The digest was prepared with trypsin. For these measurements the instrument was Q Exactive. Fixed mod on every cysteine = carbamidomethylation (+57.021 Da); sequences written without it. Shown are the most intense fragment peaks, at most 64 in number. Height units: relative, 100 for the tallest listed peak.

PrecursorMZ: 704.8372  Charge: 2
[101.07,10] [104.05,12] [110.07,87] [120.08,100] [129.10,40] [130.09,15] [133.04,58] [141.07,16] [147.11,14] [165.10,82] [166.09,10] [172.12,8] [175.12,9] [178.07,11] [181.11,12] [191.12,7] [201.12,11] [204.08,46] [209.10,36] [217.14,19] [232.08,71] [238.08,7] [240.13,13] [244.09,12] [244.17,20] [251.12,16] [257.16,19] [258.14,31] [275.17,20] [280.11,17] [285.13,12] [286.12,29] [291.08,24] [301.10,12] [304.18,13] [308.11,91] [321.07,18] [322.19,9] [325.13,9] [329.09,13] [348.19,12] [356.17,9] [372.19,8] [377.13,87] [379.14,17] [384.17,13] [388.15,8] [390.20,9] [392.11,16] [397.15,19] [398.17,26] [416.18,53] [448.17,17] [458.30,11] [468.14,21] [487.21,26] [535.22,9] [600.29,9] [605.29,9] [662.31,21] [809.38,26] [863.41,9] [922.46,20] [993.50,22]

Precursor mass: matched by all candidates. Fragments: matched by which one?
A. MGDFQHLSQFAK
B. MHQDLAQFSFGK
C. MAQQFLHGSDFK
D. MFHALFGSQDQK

D: MFHALFGSQDQK.

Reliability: 99%
Fragment assignments:
| m/z | ion |
|---|---|
| 101.07 | immonium Q |
| 104.05 | immonium M |
| 110.07 | immonium H |
| 120.08 | immonium F |
| 129.10 | y1-H2O |
| 130.09 | y1-NH3 |
| 147.11 | y1 |
| 251.12 | a2 |
| 257.16 | y2-H2O |
| 258.14 | y2-NH3 |
| 275.17 | y2 |
| 322.19 | int HAL |
| 356.17 | int FHA |
| 372.19 | y3-H2O |
| 388.15 | int GSQD |
| 390.20 | y3 |
| 398.17 | b3-H2O |
| 416.18 | b3 |
| 487.21 | b4 |
| 600.29 | b5 |
| 605.29 | y5 |
| 662.31 | y6 |
| 809.38 | y7 |
| 922.46 | y8 |
| 993.50 | y9 |